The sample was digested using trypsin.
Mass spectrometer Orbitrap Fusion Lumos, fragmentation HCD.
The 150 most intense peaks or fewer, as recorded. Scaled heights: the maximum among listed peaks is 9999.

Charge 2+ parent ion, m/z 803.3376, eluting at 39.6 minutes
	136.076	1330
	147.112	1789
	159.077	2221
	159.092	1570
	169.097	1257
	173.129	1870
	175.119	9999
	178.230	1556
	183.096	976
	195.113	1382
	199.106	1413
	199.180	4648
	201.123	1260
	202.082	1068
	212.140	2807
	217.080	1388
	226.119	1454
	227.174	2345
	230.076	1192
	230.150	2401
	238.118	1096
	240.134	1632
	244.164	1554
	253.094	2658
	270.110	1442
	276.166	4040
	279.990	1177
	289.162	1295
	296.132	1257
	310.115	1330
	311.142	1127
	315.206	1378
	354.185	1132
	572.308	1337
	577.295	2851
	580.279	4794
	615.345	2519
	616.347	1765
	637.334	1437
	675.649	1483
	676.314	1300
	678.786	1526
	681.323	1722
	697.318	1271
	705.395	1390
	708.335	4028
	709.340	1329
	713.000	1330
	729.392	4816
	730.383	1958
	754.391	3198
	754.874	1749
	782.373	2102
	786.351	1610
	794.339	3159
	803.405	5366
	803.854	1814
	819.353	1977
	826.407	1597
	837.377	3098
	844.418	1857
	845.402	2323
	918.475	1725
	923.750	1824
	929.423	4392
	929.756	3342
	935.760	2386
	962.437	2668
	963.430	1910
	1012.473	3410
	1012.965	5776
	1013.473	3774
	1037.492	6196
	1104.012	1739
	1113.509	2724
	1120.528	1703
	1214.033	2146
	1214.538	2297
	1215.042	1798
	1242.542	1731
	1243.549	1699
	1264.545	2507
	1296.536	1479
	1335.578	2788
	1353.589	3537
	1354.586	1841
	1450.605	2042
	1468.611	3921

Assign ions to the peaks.
* 175.119 = y1+
* 202.082 = internal GSG
* 253.094 = b2+
* 310.115 = b3+
* 577.295 = y5+
* 708.335 = y6+
* 709.340 = y6+ iso1
* 794.339 = p-H2O++
* 837.377 = y7+
* 1037.492 = y9+
* 1335.578 = y13-H2O+
* 1353.589 = y13+
* 1354.586 = y13+ iso1
* 1450.605 = y14-H2O+
* 1468.611 = y14+

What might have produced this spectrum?
HDGSGDSLEMSSLDR - fairly high

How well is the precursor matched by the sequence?
Taking 803.3441 as the calculated m/z, the error equals -8.1 ppm.